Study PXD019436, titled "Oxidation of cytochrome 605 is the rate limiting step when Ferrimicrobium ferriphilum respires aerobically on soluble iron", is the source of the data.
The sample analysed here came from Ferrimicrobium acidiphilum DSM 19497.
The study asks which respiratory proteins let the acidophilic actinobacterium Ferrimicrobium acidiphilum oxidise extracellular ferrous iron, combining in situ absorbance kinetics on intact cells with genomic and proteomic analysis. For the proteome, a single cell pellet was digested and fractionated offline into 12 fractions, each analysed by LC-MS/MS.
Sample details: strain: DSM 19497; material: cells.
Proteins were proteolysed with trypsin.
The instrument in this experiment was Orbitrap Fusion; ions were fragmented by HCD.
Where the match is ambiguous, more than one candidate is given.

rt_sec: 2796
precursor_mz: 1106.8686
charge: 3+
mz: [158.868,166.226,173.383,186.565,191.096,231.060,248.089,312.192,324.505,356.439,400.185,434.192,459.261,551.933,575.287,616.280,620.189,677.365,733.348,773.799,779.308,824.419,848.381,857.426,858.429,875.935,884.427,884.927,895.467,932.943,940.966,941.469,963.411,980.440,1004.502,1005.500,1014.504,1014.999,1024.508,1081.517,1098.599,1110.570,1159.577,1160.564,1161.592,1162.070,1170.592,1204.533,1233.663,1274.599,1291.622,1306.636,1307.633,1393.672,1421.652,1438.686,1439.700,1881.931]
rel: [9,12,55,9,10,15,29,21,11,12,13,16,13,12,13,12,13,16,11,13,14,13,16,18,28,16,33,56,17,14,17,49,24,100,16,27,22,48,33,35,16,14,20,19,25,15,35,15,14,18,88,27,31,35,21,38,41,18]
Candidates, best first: {"VKGGTAYFAEGPGASPNYIFPLTPSTNFSVDN": 0.90}
Mods: none; Molecular formula: C152H220N36O48; Theoretical neutral mass: 3317.5881 Da; Bonds covered: 13 of 31; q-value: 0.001; Taxon: Ferrimicrobium acidiphilum; Measured neutral mass: 3317.584 Da
Assignments: 231.060 is y2-NH3; 248.089 is y2; 312.192 is internal PLT; 400.185 is internal PSTN; 434.192 is y4; 459.261 is internal FPLT; 677.365 is b7; 779.308 is y7-NH3; 824.419 is b8; 884.427 is b18^2; 884.927 is b18^2 M+1; 895.467 is b9; 940.966 is b19^2; 963.411 is y9-NH3; 980.440 is y9; 1005.500 is b20-H2O^2; 1014.504 is b20^2; 1014.999 is b20^2 M+1; 1024.508 is b10; 1081.517 is b11; 1110.570 is b22-H2O^2; 1160.564 is b12-H2O; 1161.592 is b23-NH3^2; 1274.599 is y12-NH3; 1291.622 is y12; 1306.636 is b14; 1307.633 is b14 M+1; 1393.672 is b15; 1421.652 is y13-NH3; 1438.686 is y13; 1439.700 is y13 M+1